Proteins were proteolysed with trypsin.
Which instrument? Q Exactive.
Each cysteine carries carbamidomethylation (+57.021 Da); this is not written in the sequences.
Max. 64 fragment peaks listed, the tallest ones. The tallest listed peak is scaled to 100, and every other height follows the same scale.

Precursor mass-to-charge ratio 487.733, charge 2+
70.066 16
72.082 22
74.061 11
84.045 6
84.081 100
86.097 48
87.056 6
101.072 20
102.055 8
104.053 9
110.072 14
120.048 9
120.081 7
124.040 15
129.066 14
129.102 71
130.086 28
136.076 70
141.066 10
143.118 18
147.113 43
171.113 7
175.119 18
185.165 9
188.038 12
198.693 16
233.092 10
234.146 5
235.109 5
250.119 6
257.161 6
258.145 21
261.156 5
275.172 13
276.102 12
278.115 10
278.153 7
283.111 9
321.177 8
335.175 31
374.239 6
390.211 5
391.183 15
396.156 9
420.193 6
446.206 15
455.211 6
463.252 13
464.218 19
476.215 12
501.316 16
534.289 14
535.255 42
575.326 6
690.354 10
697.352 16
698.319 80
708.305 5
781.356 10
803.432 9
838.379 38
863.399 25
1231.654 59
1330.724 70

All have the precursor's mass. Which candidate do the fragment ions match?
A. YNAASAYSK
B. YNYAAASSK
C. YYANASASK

The answer is B. b and y ions with a match: 5 for A, 7 for B and 3 for C.

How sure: 0.99
Identified fragments: 84.081 immonium K-NH3, 129.102 y1-H2O, 136.076 immonium Y, 147.113 y1, 130.086 y1-NH3, 697.352 y7, 534.289 y6, 463.252 y5, 278.115 b2, 321.177 y3, 250.119 a2, 87.056 immonium N, 234.146 y2